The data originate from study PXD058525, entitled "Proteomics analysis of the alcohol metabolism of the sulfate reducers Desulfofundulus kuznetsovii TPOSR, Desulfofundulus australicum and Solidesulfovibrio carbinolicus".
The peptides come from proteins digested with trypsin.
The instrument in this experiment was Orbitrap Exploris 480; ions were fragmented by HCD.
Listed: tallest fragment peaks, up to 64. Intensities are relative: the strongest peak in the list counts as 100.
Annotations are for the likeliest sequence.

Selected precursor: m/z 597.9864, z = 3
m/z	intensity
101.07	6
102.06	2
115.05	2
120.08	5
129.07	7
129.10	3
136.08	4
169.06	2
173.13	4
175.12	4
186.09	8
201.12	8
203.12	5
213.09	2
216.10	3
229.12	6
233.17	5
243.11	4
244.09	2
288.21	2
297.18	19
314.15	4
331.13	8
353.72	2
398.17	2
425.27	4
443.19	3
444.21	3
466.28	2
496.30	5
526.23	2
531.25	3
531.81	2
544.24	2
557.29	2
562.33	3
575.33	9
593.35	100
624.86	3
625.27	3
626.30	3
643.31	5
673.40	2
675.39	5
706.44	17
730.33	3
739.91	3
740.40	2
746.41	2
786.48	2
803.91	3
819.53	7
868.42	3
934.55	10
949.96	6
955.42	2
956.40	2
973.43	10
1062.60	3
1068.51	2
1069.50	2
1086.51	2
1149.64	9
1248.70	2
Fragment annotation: y5+ at 593.35; y5++ at 297.18; y6+ at 706.44; b10+ at 973.43; y8+ at 934.55; y10+ at 1149.64; y10++ at 575.33; b3+ at 186.09; internal SQD at 331.13; internal TV at 201.12; y7+ at 819.53; b2+ at 129.07; internal DL at 229.12; a2+ at 101.07; y12++ at 675.39; y4+ at 496.30; b7+ at 643.31; y3+ at 425.27; internal GGQ at 243.11; internal TV-CO at 173.13; y1+ at 175.12; b4+ at 314.15; internal SQ at 216.10; y9+ at 1062.60; y13++ at 739.91; internal SQDL at 444.21; b5+ at 443.19; y11++ at 624.86; b8+ at 730.33; b6+ at 544.24; internal QD at 244.09; b11+ at 1086.51; E immonium at 102.06; b11-H2O+ at 1068.51; b6-H2O+ at 526.23; y2+ at 288.21; b11-NH3+ at 1069.50; b10-NH3+ at 956.40; y6++ at 353.72; b10-H2O+ at 955.42; y11+ at 1248.70; internal GG at 115.05; y9++ at 531.81
Candidate sequences:
1. AGGQETVSQDLLPAHLR 99%
Modified residues: none | Chemical formula: C76H126N24O26 | Monoisotopic mass: 1790.9275 Da | Bonds covered: 15 of 16 | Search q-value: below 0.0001 | Order taken from the database: A1-G2